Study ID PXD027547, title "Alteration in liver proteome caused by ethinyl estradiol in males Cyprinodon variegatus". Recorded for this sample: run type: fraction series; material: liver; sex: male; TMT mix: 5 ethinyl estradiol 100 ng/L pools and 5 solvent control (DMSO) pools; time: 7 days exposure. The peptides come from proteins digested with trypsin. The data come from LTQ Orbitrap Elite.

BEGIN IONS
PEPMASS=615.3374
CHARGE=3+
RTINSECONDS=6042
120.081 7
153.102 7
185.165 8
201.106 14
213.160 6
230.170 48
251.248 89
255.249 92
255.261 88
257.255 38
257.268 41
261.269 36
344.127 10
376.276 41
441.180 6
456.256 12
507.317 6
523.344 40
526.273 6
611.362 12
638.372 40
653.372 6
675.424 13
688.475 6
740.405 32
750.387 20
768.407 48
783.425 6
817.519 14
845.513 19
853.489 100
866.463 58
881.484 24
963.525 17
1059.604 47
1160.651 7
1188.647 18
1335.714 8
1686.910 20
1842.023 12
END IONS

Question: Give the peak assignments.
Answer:
a9: 853.49
y5: 866.46
cleaved tag: 230.17
b8: 768.41
y1: 376.28
y2: 523.34
y3: 638.37
a8: 740.41
b9: 881.48
b8-H2O: 750.39
y6: 963.53
b4: 456.26
int. PMD: 344.13
immonium F: 120.08
int. PPMD: 441.18

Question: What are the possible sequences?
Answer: IEGRPGASLPPMDFK(tmt) (99%)

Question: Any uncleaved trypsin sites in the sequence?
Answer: None were missed.

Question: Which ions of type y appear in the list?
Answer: y1, y2, y3, y5 and y6.

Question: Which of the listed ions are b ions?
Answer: b4, b8 and b9.

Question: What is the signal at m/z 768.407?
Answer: It is b8 at m/z 768.407: the first 8 residues (IEGRPGAS), charge 1+.